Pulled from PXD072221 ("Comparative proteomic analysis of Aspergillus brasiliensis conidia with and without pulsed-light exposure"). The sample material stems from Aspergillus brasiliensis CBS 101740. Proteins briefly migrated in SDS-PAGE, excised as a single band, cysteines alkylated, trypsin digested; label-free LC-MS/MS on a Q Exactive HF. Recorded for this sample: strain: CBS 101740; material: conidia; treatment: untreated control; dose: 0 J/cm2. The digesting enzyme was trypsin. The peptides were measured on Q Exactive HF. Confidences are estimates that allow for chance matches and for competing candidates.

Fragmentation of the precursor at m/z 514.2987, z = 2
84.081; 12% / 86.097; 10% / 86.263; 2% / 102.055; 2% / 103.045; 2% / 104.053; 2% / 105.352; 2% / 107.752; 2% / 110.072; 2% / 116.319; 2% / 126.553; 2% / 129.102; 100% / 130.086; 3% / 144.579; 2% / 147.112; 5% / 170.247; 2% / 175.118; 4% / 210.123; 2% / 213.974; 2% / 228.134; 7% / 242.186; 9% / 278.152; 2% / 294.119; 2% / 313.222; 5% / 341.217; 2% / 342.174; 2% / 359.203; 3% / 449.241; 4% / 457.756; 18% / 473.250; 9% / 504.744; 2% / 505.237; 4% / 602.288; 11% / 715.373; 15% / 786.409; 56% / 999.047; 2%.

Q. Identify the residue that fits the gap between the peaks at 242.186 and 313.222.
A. The interval measures 71.036 and matches alanine (A), residue mass 71.037.

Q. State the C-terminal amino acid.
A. Arginine (R)

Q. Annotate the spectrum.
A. y(7) = 786.41, y(8)²⁺ = 457.76, y(6) = 715.37, immonium K-NH3 = 84.08, y(5) = 602.29, immonium L/I = 86.10, b(2) = 242.19, y(4) = 473.25, b(3) = 313.22, y(8)-NH3²⁺ = 449.24, y(1) = 175.12, y(3) = 359.20, y(3)-NH3 = 342.17, immonium E = 102.06

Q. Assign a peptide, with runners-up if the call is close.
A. IKAIENPSR
Assignment confidence: 99%